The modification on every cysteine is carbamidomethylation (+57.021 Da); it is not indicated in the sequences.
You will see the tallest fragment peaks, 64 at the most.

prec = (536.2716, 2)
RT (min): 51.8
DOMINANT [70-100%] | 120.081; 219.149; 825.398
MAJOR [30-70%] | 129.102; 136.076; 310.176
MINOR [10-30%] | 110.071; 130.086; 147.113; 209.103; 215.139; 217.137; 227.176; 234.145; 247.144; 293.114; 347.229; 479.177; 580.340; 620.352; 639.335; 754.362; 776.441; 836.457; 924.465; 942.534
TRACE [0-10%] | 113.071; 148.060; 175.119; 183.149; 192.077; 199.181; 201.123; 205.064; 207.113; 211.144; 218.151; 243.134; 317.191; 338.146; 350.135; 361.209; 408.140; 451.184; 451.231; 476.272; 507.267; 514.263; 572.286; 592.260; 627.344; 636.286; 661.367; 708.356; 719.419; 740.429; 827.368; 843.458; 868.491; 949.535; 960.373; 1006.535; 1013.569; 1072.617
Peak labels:
- y1, 147.113
- y2, 234.145
- y3, 347.229
- y4, 476.272
- y5, 639.335
- y6, 754.362
- y7, 825.398
- y8, 924.465
- b2, 247.144
- y1-H2O, 129.102
- y1-NH3, 130.086
- a2, 219.149
- IS internal, 201.123
- EI-CO internal, 215.139
- EI internal, 243.134
- YE internal, 293.114
- ADY internal, 350.135
- DYE internal, 408.140
- ADYE internal, 479.177
- imm F, 120.081
- imm Y, 136.076
What it could be:
* FVADYEISK, probability 99%
PTMs: none | Formula: C50H74N10O16 | Theoretical neutral mass: 1070.5284 Da | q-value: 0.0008 | Residues the ladder does not order: none

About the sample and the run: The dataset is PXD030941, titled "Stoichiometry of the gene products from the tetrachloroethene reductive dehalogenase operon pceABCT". The enzyme used for digestion was trypsin. The spectra were recorded on Orbitrap Exploris 480.